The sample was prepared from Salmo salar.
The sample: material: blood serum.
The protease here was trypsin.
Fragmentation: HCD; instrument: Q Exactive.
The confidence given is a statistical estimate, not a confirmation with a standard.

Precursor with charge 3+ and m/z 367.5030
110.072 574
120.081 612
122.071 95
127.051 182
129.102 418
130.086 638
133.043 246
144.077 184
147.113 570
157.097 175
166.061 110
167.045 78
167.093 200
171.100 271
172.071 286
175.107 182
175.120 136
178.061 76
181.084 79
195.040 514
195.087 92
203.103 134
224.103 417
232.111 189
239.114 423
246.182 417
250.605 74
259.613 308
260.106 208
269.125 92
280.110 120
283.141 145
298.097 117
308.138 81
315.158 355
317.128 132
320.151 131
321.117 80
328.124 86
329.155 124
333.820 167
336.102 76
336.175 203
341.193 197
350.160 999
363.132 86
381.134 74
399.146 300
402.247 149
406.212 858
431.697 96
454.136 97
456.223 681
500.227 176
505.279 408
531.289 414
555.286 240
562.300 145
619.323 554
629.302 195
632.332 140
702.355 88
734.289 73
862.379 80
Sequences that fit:
#1 THC(cam)FVDH(cam)K, probability 0.90
Theoretical neutral mass: 1099.4869 Da
Precursor error: +0.2 ppm
Intensity explained: 37%
Cleavages seen: 7 of 7
Observed mass: 1099.487 Da
Residues the ladder does not order: none
Ion assignments:
* 456.223 = y3
* 130.086 = y1-NH3
* 120.081 = imm(F)
* 110.072 = imm(H)
* 147.113 = y1
* 239.114 = b2
* 129.102 = y1-H2O
* 399.146 = b3
* 171.100 = y2++
* 133.043 = imm(C(cam))
* 555.286 = y4
* 341.193 = y2
* 500.227 = y7++
* 333.820 = y7+++
* 431.697 = y6++
* 702.355 = y5
* 862.379 = y6
* 381.134 = b3-H2O